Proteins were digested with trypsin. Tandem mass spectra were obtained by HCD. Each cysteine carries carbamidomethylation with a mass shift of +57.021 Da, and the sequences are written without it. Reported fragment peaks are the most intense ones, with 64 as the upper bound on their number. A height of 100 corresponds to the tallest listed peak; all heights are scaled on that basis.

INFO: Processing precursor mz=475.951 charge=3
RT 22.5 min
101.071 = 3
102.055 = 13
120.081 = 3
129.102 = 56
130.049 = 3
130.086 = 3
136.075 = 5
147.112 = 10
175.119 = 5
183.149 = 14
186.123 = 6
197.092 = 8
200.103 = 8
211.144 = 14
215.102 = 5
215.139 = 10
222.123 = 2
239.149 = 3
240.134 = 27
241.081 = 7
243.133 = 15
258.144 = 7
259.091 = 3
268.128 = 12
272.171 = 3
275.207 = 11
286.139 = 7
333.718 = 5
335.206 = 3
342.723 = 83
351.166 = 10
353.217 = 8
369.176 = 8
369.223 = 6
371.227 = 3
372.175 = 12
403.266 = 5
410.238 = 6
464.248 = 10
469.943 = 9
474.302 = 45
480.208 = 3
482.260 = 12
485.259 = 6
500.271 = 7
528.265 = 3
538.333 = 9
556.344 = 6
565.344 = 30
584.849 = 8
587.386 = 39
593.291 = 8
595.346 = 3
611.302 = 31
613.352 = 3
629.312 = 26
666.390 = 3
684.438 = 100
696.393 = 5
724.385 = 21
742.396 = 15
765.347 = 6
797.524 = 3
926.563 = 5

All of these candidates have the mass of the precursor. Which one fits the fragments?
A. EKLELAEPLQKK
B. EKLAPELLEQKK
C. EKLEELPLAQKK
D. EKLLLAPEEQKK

Option: C; peptide: EKLEELPLAQKK. The b and y ions that match come to 9 for A, 6 for B, 15 for C and 6 for D.

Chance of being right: 0.99
Marked peaks: imm(Q) 101.071, a(1) 102.055, y(1)-H2O 129.102, y(1)-NH3 130.086, y(1) 147.112, internal LP-CO 183.149, internal AQ 200.103, internal LP 211.144, internal LE-CO 215.139, b(2)-H2O 240.134, internal EE-H2O 241.081, internal LE 243.133, b(2) 258.144, internal EE 259.091, y(2) 275.207, y(6)^2 342.723, b(3)-H2O 353.217, b(3) 371.227, internal LEE 372.175, y(3) 403.266, internal PLAQ 410.238, p-H2O^3 469.943, y(4) 474.302, b(4)-H2O 482.260, internal LEEL 485.259, b(4) 500.271, internal PLAQK 538.333, y(10)^2 584.849, y(5) 587.386, b(5)-H2O 611.302, b(5) 629.312, y(6) 684.438, b(6)-H2O 724.385, b(6) 742.396, y(7) 797.524, y(8) 926.563